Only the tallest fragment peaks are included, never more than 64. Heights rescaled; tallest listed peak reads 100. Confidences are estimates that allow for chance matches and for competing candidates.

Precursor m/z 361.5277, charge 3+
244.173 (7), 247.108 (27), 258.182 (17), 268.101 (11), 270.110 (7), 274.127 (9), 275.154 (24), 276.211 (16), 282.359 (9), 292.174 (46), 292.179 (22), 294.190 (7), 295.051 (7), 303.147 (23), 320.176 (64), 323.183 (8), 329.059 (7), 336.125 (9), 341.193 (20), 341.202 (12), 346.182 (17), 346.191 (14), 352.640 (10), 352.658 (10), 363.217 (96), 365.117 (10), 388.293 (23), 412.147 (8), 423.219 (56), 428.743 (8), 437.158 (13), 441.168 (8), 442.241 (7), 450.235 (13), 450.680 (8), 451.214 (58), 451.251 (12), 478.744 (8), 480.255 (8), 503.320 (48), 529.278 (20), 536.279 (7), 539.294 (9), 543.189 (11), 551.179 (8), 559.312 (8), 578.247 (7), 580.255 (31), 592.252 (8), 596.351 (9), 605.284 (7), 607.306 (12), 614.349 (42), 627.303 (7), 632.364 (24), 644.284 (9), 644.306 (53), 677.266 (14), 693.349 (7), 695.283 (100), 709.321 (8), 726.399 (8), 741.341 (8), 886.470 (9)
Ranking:
  RYMEDLKK, probability 0.99
Mods: none | Formula: C47H79N13O14S | Monoisotopic mass: 1081.5590 Da | Error: +2.1 ppm | Intensity explained: 42% | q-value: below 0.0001 | Protein match: Glucose 1,6-bisphosphate synthase (PGM2L1, Q6PCE3) | Organism: Homo sapiens | Measured neutral mass: 1081.561 Da | Stretches of unproven order: R1-Y2, L6-K8
Peak identities:
244.173 7 n/a
247.108 27 n/a
258.182 17 y(2)-NH3
268.101 11 n/a
270.110 7 n/a
274.127 9 n/a
275.154 24 n/a
276.211 16 n/a
282.359 9 n/a
292.174 46 n/a
292.179 22 a(2)
294.190 7 n/a
295.051 7 n/a
303.147 23 b(2)-NH3
320.176 64 b(2)
323.183 8 n/a
329.059 7 n/a
336.125 9 n/a
341.193 20 n/a
341.202 12 n/a
346.182 17 n/a
346.191 14 n/a
352.640 10 n/a
352.658 10 n/a
363.217 96 n/a
365.117 10 n/a
388.293 23 y(3)
412.147 8 n/a
423.219 56 a(3)
428.743 8 n/a
437.158 13 n/a
441.168 8 n/a
442.241 7 n/a
450.235 13 n/a
450.680 8 n/a
451.214 58 b(3)
451.251 12 n/a
478.744 8 n/a
480.255 8 n/a
503.320 48 y(4)
529.278 20 n/a
536.279 7 n/a
539.294 9 n/a
543.189 11 n/a
551.179 8 n/a
559.312 8 n/a
578.247 7 n/a
580.255 31 b(4)
592.252 8 n/a
596.351 9 n/a
605.284 7 n/a
607.306 12 n/a
614.349 42 y(5)-H2O
627.303 7 n/a
632.364 24 y(5)
644.284 9 n/a
644.306 53 n/a
677.266 14 n/a
693.349 7 n/a
695.283 100 b(5)
709.321 8 n/a
726.399 8 n/a
741.341 8 n/a
886.470 9 n/a

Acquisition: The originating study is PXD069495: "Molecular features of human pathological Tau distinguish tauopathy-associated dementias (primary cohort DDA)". The sample analysed here came from Homo sapiens. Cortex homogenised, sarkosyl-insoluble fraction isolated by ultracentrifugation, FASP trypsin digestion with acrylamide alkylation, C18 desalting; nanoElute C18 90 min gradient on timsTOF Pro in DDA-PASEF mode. Sample conditions: material: cerebral cortex; clinical group: chronic traumatic encephalopathy; extract: sarkosyl-insoluble fraction. Digestion of the proteins employed trypsin. Spectra from timsTOF Pro.